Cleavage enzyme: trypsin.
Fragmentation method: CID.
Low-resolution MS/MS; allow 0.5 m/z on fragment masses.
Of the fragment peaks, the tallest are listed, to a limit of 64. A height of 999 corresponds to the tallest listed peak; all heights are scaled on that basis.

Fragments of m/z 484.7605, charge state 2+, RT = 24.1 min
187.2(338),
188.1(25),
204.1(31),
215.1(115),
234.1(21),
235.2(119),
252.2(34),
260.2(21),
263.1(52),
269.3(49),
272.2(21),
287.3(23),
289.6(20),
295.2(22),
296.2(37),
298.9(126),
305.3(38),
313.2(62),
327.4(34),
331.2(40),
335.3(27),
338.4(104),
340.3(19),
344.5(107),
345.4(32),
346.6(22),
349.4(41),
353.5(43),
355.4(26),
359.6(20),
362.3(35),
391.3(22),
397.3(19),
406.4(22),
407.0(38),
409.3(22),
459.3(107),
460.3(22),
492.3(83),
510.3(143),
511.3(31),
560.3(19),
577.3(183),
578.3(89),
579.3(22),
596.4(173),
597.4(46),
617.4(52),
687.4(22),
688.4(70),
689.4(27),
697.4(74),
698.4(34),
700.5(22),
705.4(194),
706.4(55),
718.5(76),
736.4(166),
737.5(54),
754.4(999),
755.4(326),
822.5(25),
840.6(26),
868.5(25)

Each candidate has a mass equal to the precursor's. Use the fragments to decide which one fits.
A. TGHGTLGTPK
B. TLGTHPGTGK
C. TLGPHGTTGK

The answer is B. The b and y ion matches total 4 for A, 13 for B and 9 for C.

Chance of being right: 99%
Ions assigned: 187.2 a_2, 204.1 y_2, 215.1 b_2, 272.2 b_3, 287.3 y_3-H2O, 298.9 y_6 2+, 305.3 y_3, 362.3 y_4, 459.3 y_5, 460.3 y_5 iso1, 492.3 b_5-H2O, 510.3 b_5, 511.3 b_5 iso1, 596.4 y_6, 597.4 y_6 iso1, 697.4 y_7, 698.4 y_7 iso1, 736.4 y_8-H2O, 754.4 y_8, 755.4 y_8 iso1, 822.5 b_9